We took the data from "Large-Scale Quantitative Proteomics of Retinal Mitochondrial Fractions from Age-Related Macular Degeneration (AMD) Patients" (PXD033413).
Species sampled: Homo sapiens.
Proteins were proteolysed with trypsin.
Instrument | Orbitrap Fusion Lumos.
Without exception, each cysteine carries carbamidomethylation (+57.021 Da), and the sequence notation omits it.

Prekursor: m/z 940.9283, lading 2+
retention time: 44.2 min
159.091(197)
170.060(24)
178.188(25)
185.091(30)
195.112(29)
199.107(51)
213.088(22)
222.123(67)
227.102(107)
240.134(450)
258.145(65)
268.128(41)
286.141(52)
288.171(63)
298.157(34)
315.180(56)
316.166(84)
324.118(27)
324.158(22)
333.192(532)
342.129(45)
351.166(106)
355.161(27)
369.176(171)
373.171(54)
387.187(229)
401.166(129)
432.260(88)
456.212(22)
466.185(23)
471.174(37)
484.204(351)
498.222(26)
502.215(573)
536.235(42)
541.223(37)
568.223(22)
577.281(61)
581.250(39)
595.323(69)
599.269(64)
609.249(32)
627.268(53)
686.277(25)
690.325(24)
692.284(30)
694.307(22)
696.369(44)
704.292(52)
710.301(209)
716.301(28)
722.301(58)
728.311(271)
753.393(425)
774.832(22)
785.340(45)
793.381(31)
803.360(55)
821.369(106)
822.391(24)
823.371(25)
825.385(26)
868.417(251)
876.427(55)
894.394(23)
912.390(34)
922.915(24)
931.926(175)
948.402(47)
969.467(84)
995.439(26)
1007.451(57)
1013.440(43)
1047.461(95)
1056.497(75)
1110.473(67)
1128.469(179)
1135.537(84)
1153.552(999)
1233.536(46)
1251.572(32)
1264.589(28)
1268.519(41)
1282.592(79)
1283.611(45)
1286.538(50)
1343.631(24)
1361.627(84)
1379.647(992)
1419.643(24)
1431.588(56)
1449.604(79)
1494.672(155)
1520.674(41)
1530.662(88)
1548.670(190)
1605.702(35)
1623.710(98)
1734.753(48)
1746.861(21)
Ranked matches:
1) EKEDPEPSTDGTYVWK [99%]
Modified residues: none
Molecular formula: C83H121N19O31
Calculated mass: 1879.8476 Da
Precursor mass error: -2.9 ppm
Share of listed intensity explained: 85%
Bond coverage: 14 of 15
Observed mass: 1879.842 Da
Stretches of unproven order: E1-K2
Peak labels:
ion	m/z
W immonium	159.091
PS internal	185.091
PE-CO internal	199.107
DP internal	213.088
PE internal	227.102
b2-H2O	240.134
b2	258.145
PST-H2O internal	268.128
PST internal	286.141
y2-H2O	315.180
y2-NH3	316.166
EDP-H2O internal	324.118
PEP internal	324.158
y2	333.192
EDP internal	342.129
KED-H2O internal	355.161
b3-H2O	369.176
KED internal	373.171
b3	387.187
PSTD internal	401.166
y3	432.260
EDPE internal	471.174
b4-H2O	484.204
b9-H2O++	498.222
b4	502.215
y10++	577.281
b5-H2O	581.250
y4	595.323
b5	599.269
y12++	690.325
y5	696.369
b6-H2O	710.301
b13-H2O++	716.301
b6	728.311
y6	753.393
b14++	774.832
y14-H2O++	803.360
y7	868.417
b8-H2O	894.394
b8	912.390
parent-H2O++	931.926
y8	969.467
b9-H2O	995.439
b9	1013.440
y9	1056.497
b10	1128.469
y10-H2O	1135.537
y10	1153.552
y11-H2O	1264.589
b12-H2O	1268.519
y11	1282.592
b12	1286.538
y12-H2O	1361.627
y12	1379.647
b13-H2O	1431.588
b13	1449.604
y13	1494.672
a14	1520.674
b14-H2O	1530.662
b14	1548.670
y14-H2O	1605.702
y14	1623.710
b15	1734.753